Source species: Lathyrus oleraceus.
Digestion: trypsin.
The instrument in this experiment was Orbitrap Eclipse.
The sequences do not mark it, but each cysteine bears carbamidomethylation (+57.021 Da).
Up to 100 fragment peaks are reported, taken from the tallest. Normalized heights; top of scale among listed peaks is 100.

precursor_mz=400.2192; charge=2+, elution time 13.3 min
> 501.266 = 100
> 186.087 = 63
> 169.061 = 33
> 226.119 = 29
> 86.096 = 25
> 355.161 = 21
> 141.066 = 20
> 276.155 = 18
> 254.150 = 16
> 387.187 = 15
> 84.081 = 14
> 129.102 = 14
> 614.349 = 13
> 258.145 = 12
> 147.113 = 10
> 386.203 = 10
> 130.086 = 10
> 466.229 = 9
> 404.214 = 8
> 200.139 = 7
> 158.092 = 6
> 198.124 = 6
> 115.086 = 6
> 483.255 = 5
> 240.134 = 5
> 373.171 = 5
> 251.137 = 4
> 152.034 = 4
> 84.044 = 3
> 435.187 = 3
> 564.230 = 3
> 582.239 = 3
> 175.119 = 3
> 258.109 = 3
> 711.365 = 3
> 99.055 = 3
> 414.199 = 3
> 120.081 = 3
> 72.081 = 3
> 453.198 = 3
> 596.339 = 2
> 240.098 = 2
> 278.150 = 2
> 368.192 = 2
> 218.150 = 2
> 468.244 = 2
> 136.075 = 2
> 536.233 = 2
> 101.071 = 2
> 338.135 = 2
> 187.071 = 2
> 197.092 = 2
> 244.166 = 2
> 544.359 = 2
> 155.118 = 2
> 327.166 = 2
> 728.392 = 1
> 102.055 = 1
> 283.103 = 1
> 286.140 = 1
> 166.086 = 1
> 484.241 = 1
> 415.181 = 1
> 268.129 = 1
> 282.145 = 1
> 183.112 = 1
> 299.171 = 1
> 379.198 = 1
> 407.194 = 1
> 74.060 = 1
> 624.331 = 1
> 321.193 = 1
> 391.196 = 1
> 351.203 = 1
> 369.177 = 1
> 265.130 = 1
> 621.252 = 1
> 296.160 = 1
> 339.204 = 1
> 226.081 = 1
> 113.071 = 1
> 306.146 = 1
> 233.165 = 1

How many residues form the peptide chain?
It contains 7 residues.

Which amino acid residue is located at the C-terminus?
Lysine (K).

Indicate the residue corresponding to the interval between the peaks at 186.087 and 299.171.
A gap of 113.084 fits leucine or isoleucine (L/I), residue mass 113.084.

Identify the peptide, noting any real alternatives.
ANIPQEK
How sure: 99%
Also possible: none close

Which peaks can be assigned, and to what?
  501.266 y4
  186.087 b2
  169.061 b2-NH3
  226.119 internal-PQ
  86.096 imm. L/I
  355.161 internal-PQE
  276.155 y2
  387.187 y3-NH3
  84.081 imm. K-NH3
  129.102 y1-H2O
  614.349 y5
  258.145 y2-H2O
  147.113 y1
  386.203 y3-H2O
  130.086 y1-NH3
  404.214 y3
  158.092 a2
  198.124 internal-PQ-CO
  483.255 y4-H2O
  251.137 y4++
  84.044 imm. E-H2O
  258.109 internal-QE
  711.365 y6-NH3
  596.339 y5-H2O
  240.098 internal-QE-H2O
  468.244 internal-IPQE
  101.071 imm. Q
  728.392 y6
  102.055 imm. E
  484.241 y4-NH3
  282.145 b3-NH3
  299.171 b3
  379.198 b4-NH3
  339.204 internal-IPQ

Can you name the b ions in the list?
b2 and b3.

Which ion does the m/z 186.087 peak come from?
The identity of the m/z 186.087 peak is b2: the first 2 residues (AN), charge 1+.

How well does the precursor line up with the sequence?
Theory gives m/z 400.2191; the error is then +0.3 ppm.